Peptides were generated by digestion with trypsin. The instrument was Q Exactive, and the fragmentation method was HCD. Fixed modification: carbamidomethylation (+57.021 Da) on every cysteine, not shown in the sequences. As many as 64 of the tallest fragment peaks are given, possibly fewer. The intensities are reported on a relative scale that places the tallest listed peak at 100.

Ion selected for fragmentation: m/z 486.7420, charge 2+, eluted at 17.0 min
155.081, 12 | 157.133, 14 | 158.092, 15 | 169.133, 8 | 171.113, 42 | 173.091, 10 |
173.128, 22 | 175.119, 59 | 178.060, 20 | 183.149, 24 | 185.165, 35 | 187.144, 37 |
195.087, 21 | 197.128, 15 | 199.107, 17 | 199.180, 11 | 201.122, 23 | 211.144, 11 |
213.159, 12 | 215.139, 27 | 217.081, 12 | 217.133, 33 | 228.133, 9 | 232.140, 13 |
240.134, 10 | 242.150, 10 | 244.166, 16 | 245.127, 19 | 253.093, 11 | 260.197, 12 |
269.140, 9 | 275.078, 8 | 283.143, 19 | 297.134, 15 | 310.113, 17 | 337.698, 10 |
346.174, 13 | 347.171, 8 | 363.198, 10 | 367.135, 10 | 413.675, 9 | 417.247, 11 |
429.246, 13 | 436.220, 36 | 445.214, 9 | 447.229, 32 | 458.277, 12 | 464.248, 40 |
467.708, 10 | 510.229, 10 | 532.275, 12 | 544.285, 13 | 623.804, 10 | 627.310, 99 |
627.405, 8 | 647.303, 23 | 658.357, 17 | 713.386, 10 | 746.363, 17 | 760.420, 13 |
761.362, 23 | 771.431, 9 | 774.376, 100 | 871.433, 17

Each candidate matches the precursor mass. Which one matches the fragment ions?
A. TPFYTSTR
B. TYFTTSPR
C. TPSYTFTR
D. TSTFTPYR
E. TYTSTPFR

Best fit: A
Matched b and y ions by option: 9 for A, 3 for B, 5 for C, 3 for D and 3 for E.

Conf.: confident, 99%
Fragment assignments: 774.376 = y6 | 627.310 = y5 | 175.119 = y1 | 171.113 = a2 | 464.248 = y4 | 436.220 = y7^2 | 871.433 = y7 | 199.107 = b2 | 158.092 = y1-17 | 346.174 = b3 | 363.198 = y3
Probably co-isolated: IVKEENVDDIER [z=3] - 213.159 = b2 | 417.247 = y3 | 532.275 = y4 | 647.303 = y5 | 713.386 = b6 | 746.363 = y6